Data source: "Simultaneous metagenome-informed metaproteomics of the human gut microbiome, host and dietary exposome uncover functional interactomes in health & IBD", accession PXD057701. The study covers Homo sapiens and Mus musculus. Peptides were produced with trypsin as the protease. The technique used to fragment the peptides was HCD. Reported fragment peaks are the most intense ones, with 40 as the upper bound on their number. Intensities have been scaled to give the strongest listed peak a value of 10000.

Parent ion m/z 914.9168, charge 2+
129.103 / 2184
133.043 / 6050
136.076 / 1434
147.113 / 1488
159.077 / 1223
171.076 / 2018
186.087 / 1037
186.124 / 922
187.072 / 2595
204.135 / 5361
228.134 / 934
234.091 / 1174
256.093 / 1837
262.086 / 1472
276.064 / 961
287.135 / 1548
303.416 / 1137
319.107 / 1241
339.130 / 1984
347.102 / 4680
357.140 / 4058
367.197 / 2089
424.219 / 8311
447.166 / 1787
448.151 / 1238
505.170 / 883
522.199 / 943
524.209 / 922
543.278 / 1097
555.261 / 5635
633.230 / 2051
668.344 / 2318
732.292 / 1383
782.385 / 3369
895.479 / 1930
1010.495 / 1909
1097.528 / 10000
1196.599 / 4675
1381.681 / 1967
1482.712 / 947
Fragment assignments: y1 +K 147.113, y2 +G 204.135, y3 +Y 367.197, y4 +G 424.219, y5 +M 555.261, y6 +L 668.344, y7 +N 782.385, y8 +I 895.479, y9 +D 1010.495, y10 +S 1097.528, y11 +V 1196.599, y13 +GQ 1381.681, y14 +T 1482.712, b2 +AD 187.072, b3 +C[Carbamidomethyl] 347.102, b4 +T 448.151, b5 +G 505.170, b6 +Q 633.230, b7 +V 732.292, y1-H2O 129.103, y2-H2O 186.124, a2 159.077, a3 319.107, int. GQ 186.087, int. QV 228.134, int. C[Carbamidomethyl]T-CO 234.091, int. C[Carbamidomethyl]T 262.086, int. DC[Carbamidomethyl] 276.064, int. TGQ 287.135, int. C[Carbamidomethyl]TGQ 447.166, Imm-C(cam) 133.043, Imm-Y 136.076
Peptide candidates:
* ADC[Carbamidomethyl]TGQVSDINLMGYGK (0.99)
Mods: carbamidomethylation on C3; Molecular formula: C75H121N21O28S2; Theoretical neutral mass: 1827.8131 Da; Bonds covered: 15 of 16; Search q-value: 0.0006; Source protein: Neutral ceramidase (Asah2, Q9JHE3); Protein positions: 85-101; Protein's organism: Mus musculus; Residues the ladder does not order: A1-D2